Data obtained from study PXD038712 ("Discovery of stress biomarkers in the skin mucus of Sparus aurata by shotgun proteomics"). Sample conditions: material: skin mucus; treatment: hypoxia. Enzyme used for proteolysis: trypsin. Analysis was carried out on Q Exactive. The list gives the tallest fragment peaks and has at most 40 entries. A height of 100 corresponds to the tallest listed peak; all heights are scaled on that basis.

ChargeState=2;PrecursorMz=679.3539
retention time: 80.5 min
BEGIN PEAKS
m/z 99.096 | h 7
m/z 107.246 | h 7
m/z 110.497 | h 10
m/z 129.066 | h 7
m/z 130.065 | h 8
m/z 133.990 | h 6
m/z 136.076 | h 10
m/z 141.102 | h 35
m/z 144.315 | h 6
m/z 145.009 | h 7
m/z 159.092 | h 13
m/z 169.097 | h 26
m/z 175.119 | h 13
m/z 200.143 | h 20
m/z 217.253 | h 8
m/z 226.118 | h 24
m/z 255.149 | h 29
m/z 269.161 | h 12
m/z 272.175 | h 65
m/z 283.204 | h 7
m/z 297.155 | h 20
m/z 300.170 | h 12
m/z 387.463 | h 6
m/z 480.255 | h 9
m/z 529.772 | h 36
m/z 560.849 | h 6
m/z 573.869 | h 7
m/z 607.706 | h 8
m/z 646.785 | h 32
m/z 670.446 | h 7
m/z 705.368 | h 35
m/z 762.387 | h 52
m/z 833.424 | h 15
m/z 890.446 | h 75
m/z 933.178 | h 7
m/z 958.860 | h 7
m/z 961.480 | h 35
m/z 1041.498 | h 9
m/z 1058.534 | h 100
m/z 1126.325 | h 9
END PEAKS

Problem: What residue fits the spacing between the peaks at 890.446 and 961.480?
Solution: With a residue mass of 71.037, alanine (A) matches the gap of 71.034.

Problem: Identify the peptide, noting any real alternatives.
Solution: WLPAGAGPQAFSR, probability 99%

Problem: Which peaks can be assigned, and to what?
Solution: int AG = 129.066 | int PA-28 = 141.102 | imm(W) = 159.092 | int PA = 169.097 | y1 = 175.119 | int PQ = 226.118 | a2 = 272.175 | int PQA = 297.155 | b2 = 300.170 | y4 = 480.255 | y11(2+) = 529.772 | y6 = 705.368 | y7 = 762.387 | y8 = 833.424 | y9 = 890.446 | y10 = 961.480 | y11 = 1058.534

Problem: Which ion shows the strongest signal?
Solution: The peak at m/z 1058.534 comes from y11, that is, the last 11 residues (PAGAGPQAFSR), charge 1+.

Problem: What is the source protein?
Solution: Vasodilator-stimulated phosphoprotein (vaspb, A0A671V2Q8), residues 23 to 35.

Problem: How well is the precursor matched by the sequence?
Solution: Error -0.5 ppm vs. calculated m/z 679.3542.

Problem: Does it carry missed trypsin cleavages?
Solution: The peptide contains none.